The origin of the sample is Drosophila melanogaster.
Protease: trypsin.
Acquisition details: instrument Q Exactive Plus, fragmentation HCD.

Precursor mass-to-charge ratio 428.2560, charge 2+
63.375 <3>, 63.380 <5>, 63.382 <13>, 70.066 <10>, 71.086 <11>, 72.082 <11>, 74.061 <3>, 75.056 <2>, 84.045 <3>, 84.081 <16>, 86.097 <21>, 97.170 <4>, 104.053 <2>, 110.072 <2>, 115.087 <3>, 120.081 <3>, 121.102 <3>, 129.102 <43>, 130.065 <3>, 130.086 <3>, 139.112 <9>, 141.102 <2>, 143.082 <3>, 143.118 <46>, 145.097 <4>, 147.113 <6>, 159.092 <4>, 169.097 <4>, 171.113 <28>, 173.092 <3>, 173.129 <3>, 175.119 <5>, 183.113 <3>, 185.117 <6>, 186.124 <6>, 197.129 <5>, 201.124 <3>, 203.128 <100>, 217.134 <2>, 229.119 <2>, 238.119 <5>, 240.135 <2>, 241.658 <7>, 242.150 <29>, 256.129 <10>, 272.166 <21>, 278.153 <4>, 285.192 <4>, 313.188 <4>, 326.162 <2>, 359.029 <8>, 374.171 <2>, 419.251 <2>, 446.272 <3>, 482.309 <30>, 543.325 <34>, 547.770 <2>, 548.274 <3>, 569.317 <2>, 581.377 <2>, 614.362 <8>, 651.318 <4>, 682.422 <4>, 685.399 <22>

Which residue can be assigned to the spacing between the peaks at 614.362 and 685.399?
The gap equals 71.037 and corresponds to alanine (A), which has a residue mass of 71.037.

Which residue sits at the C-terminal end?
R, that is, arginine.

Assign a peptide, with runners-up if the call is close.
GIAAPSALR, 99%

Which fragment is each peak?
143.118 a(2), 543.325 y(5), 242.150 b(3), 171.113 b(2), 685.399 y(7), 272.166 y(5)++, 86.097 imm. L/I, 256.129 int(APS), 70.066 imm. P, 614.362 y(6), 175.119 y(1), 238.119 int(APS-H2O), 285.192 a(4), 313.188 b(4), 446.272 y(4), 419.251 p-H2O++, 240.135 int(AAP)

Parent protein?
Nuclear pore complex protein Nup214 (Nup214, Q9W1X4), residues 636 to 644.

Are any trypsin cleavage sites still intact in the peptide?
No missed sites.

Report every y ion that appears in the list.
y1, y4, y5, y6 and y7.

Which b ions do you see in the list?
b2, b3 and b4.